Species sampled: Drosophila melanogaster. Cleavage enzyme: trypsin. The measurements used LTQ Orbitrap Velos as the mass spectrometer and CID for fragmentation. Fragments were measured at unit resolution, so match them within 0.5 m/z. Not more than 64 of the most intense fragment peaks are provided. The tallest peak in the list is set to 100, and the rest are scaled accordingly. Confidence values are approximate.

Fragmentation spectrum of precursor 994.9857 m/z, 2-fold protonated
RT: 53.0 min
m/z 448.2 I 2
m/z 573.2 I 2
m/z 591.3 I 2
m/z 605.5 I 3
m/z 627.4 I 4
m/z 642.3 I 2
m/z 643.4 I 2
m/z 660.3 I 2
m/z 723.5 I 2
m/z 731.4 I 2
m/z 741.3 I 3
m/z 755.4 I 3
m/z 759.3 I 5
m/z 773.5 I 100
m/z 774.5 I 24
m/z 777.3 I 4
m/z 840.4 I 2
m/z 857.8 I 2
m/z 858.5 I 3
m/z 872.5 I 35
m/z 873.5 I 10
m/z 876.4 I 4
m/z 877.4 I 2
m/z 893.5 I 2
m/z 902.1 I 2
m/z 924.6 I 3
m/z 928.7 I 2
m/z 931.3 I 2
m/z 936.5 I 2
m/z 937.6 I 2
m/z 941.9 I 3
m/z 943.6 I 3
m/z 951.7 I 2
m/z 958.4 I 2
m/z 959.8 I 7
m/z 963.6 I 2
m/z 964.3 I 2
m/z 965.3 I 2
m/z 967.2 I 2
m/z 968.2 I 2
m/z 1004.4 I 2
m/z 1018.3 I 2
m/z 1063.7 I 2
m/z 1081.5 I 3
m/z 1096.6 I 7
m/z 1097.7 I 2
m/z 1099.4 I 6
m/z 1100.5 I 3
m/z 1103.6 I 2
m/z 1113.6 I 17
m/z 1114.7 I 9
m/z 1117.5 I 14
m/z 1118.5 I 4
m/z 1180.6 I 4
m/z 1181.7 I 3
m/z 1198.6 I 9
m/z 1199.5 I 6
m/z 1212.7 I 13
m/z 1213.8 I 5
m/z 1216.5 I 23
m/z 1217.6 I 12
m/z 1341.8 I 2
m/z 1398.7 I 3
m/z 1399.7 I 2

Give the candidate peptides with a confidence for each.
VSSSDDGEVQIVPASELEK (very strong, 99%)

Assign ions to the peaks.
y5 at 605.5, y7 at 773.5, y8 at 872.5, y10 at 1113.6, y11 at 1212.7, y13 at 1398.7, b6 at 591.3, b8 at 777.3, b9 at 876.4, b10 at 1004.4, b11 at 1117.5, b12 at 1216.5, y7-18 at 755.4, y10-17 at 1096.6, b8-18 at 759.3, b11-18 at 1099.4, b12-18 at 1198.6, y7 13C at 774.5, y8 13C at 873.5, b9 13C at 877.4, y10-17 13C at 1097.7, y10 13C at 1114.7, b11 13C at 1118.5, y11 13C at 1213.8, b12 13C at 1217.6, y13 13C at 1399.7

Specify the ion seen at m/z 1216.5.
You are looking at b12 at m/z 1216.5, which corresponds to the first 12 residues (VSSSDDGEVQIV), charge 1+.

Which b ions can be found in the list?
b6, b8, b9, b10, b11 and b12.

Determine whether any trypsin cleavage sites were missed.
Missed sites: 0.